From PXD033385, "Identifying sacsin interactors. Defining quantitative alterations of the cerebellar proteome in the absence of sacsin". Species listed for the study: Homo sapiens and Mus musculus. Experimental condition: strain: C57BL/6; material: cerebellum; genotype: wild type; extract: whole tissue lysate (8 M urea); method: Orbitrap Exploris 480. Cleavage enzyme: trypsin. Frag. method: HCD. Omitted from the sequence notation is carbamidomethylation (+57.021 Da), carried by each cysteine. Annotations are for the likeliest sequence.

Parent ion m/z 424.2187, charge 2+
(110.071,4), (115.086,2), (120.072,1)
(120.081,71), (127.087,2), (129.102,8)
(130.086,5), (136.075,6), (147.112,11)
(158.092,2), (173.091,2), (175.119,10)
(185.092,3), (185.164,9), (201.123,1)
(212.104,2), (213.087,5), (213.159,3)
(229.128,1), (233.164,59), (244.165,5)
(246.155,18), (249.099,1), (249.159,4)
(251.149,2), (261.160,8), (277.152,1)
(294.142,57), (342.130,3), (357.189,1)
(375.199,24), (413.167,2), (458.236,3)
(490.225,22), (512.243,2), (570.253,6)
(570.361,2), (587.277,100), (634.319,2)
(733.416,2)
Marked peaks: 587.277 = y5, 120.081 = Imm-F, 233.164 = a2, 294.142 = y5++, 375.199 = y3, 490.225 = y4, 246.155 = y2, 175.119 = y1, 261.160 = b2, 570.253 = y5-NH3, 213.087 = internal-PD, 185.092 = internal-PD-CO, 342.130 = internal-PDE, 413.167 = internal-PDEA, 158.092 = y1-NH3, 357.189 = y3-H2O, 229.128 = y2-NH3
Likeliest peptide: FLPDEAR
Probability: 99%
Mods: none
Elemental formula: C38H58N10O12
Monoisotopic mass: 846.4236 Da
Explained intensity: 83%
Neutral mass: 846.423 Da
Order not shown by the fragments: F1-L2